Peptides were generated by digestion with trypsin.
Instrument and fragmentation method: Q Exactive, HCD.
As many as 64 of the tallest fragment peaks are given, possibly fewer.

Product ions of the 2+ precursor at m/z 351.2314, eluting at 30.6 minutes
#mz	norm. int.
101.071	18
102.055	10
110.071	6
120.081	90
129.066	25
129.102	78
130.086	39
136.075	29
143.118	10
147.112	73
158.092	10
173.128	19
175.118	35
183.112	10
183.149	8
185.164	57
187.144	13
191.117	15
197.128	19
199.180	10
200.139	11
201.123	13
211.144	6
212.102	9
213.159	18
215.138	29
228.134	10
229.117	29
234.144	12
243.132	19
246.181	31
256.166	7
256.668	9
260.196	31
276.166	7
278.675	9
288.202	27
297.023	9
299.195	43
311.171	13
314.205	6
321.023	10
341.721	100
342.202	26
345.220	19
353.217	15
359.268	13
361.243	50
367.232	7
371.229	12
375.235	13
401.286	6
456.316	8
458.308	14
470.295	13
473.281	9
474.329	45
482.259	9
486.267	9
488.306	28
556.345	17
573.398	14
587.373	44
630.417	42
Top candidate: AGVITLK (confidence 0.99)
Modified residues: none
Calculated mass: 700.4483 Da
Mass error: -0.1 ppm
Cleavages seen: 6 of 6
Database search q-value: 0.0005
Observed mass: 700.448 Da
Residues the ladder does not order: none
Labelled peaks: a2 = 101.07; b2 = 129.07; y1-H2O = 129.10; y1-NH3 = 130.09; y1 = 147.11; a3 = 200.14; b3 = 228.13; y2 = 260.20; int. VIT = 314.21; y3 = 361.24; int. GVIT = 371.23; y4-H2O = 456.32; y4 = 474.33; y5 = 573.40; y6 = 630.42